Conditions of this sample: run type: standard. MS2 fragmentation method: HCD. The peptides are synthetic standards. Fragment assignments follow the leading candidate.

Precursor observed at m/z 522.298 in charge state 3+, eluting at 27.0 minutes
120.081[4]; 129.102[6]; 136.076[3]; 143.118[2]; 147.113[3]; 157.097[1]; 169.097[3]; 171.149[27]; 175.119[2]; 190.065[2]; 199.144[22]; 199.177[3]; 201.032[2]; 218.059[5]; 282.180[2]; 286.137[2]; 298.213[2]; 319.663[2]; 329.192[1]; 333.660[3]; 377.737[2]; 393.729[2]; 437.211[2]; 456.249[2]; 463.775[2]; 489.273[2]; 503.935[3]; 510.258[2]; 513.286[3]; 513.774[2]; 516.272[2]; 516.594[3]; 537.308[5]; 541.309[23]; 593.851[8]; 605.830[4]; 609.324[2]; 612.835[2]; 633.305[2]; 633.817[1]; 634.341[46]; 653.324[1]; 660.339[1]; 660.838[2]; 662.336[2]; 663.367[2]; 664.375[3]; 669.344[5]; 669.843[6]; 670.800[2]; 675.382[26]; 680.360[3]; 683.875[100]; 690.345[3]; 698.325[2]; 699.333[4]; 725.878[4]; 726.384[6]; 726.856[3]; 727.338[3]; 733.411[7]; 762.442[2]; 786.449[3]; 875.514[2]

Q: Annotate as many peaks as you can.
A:
y1 175.119
y3 329.192
y7^2 377.737
y10^2 541.309
y11^2 605.830
y12^2 634.341
y13^2 683.875
y13^3 456.249
y14^2 733.411
y14^3 489.273
b2 199.144
b3 298.213
a2 171.149
int VG-CO 129.102
int VG 157.097
int VGE 286.137

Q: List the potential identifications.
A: VVVGEPTEARVVPGR
Chance of being right: 0.99